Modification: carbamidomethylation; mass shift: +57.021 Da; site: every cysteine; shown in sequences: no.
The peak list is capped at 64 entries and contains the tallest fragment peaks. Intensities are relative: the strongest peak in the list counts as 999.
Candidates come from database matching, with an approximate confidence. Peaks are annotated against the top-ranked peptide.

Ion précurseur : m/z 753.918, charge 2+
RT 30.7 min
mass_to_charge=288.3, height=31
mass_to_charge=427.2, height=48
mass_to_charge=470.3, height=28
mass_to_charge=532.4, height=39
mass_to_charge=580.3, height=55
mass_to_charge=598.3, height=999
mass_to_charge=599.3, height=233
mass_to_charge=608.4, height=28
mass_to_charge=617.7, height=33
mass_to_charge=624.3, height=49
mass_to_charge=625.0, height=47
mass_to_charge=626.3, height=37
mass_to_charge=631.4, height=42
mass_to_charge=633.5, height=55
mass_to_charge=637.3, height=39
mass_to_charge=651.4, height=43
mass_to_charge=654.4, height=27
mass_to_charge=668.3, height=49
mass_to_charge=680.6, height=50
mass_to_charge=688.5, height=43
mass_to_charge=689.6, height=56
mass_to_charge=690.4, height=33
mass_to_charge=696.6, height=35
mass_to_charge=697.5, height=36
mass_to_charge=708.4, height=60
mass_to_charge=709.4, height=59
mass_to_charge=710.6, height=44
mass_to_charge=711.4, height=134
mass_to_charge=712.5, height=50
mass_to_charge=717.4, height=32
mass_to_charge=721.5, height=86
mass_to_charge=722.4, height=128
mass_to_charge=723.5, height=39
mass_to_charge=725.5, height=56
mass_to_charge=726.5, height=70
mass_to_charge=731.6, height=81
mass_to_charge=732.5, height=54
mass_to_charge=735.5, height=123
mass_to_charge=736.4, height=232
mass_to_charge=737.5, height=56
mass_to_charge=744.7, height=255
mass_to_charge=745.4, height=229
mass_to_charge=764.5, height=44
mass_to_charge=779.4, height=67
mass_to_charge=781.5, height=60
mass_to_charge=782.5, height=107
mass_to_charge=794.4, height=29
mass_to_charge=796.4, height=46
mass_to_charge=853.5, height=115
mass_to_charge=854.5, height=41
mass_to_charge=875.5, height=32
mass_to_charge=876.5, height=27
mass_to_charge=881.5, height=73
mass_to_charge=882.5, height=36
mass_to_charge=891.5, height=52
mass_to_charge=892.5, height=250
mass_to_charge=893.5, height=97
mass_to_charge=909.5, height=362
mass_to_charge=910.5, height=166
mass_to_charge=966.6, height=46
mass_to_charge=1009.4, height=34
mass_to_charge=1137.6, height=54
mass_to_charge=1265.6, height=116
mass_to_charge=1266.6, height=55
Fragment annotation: 598.3 (y5+), 711.4 (y6+ +L), 782.5 (y7+ +A), 853.5 (y8+ +A), 966.6 (y9+ +L), 1265.6 (y12+ +GNQ), 633.5 (y12++), 654.4 (b6+), 725.5 (b7+ +A), 796.4 (b8+ +A), 909.5 (b9+ +L), 580.3 (y5-H2O+), 764.5 (y7-H2O+), 637.3 (b6-NH3+), 708.4 (b7-NH3+), 779.4 (b8-NH3+), 891.5 (b9-H2O+), 892.5 (b9-NH3+), 626.3 (a6+), 599.3 (y5+ iso1), 712.5 (y6+ iso1), 854.5 (y8+ iso1), 893.5 (b9-NH3+ iso1), 910.5 (b9+ iso1), 1266.6 (y12+ iso1)
Putative peptide: LQGNQLAALPPQEK
Confidence in the match: near certain, 99%
Theoretical neutral mass: 1505.8202 Da | Matched intensity: 57% | Cleavages seen: 6 of 13 | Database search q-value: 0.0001 | Measured neutral mass: 1505.821 Da | Residues whose order the peaks leave open: L1-Q2, G3-Q5, P10-K14

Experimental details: The sample: run type: standard; material: synthetic tryptic peptide pool. The instrument in this experiment was Orbitrap Fusion ETD; ions were fragmented by CID. Expect fragment mass errors of up to 0.5 m/z. Sample: chemically synthesised peptides.